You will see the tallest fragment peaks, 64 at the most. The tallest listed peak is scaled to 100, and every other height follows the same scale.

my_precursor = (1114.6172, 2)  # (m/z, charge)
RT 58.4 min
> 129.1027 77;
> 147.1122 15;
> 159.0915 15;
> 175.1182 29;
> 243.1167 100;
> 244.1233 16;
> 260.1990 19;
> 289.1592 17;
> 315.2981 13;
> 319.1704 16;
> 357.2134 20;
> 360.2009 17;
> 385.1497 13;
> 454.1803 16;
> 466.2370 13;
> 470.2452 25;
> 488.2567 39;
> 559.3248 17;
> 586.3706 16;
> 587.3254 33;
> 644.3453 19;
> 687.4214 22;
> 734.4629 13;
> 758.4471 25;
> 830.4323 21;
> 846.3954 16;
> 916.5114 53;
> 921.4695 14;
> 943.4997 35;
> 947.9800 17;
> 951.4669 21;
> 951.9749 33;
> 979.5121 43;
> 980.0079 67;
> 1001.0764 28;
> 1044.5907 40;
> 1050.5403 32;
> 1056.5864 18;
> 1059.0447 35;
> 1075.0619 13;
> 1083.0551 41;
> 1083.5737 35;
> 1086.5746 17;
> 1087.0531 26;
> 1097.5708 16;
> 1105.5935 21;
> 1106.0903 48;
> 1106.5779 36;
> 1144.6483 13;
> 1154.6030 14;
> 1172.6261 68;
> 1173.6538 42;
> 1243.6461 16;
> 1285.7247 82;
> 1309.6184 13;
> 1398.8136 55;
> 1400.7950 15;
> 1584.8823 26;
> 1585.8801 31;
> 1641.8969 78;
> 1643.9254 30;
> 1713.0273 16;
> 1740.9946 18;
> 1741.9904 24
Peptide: LDKMVGWLLQQSAATLLANR
Reliability: confident
Chemical formula: C99H166N28O28S | Explained intensity: 49% | Bond coverage: 15 of 19 | Observed mass: 2227.220 Da
What each peak is: 159.0915: imm. W; 175.1182: y(1); 289.1592: y(2); 357.2134: b(3); 360.2009: y(3); 470.2452: b(4)-18; 488.2567: b(4); 559.3248: a(5); 586.3706: y(5); 587.3254: b(5); 644.3453: b(6); 687.4214: y(6); 758.4471: y(7); 830.4323: b(7); 916.5114: y(9); 943.4997: b(8); 1044.5907: y(10); 1056.5864: b(9); 1105.5935: precursor-18(2+); 1106.0903: precursor-17(2+); 1172.6261: y(11); 1285.7247: y(12); 1398.8136: y(13); 1584.8823: y(14); 1585.8801: y(14) iso1; 1641.8969: y(15); 1740.9946: y(16); 1741.9904: y(16) iso1

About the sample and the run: Sample conditions: run type: standard. Note that fragmentation was by HCD. Origin: chemical peptide synthesis.